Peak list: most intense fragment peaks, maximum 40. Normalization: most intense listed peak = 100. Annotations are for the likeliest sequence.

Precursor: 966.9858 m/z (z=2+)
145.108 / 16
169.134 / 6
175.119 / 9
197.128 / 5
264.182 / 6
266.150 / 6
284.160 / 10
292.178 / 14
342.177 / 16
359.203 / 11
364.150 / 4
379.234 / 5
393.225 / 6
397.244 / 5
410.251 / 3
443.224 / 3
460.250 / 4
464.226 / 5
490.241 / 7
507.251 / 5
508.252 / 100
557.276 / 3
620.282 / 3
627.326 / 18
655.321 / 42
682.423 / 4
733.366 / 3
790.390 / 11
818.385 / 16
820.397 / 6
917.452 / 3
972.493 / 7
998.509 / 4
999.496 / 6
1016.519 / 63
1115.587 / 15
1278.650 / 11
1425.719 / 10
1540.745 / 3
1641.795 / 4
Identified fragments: 175.119 y1 +R | 359.203 y3 +PS | 460.250 y4 +T | 620.282 y5 +C(+57.02) | 733.366 y6 +L | 820.397 y7 +S | 1016.519 y9 +PV | 1115.587 y10 +V | 1278.650 y11 +Y | 1425.719 y12 +F | 1540.745 y13 +D | 1641.795 y14 +T | 292.178 b1 +(+144.10)-F | 393.225 b2 +T | 508.252 b3 +D | 655.321 b4 +F | 818.385 b5 +Y | 917.452 b6 +V | 342.177 y3-NH3 | 443.224 y4-NH3 | 998.509 y9-H2O | 999.496 y9-NH3 | 490.241 b3-H2O | 264.182 a1 | 627.326 a4 | 790.390 a5 | 169.134 VP-CO internal | 197.128 VP internal | 266.150 PVS-H2O internal | 284.160 PVS internal | 364.150 TDF internal | 397.244 PVSL internal | 557.276 PVSLC(+57.02) internal | 145.108 whole tag
Peptide call: (+144.10)-FTDFYVPVSLC(+57.02)TPSR
Reliability: secure
Molecular formula: C86[13C]3H133N20[15N]O25S
Calculated monoisotopic mass: 1931.9573 Da
Error: -0.1 ppm
Intensity explained: 94%
Bond coverage: 12 of 14
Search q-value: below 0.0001
Protein: Arylsulfatase A (Arsa, P50428)
Organism: Mus musculus
Precursor neutral mass: 1931.957 Da
Order not fixed by the main ion series: P7-V8, P13-S14

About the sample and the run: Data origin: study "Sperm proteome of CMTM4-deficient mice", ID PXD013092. Species of origin: Mus musculus. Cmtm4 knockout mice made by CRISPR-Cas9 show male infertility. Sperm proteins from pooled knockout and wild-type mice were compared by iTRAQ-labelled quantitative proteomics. Sample details: material: sperm; itraq mix: Cmtm4 knockout and wild type. The peptides come from proteins digested with trypsin. Source instrument: Q Exactive.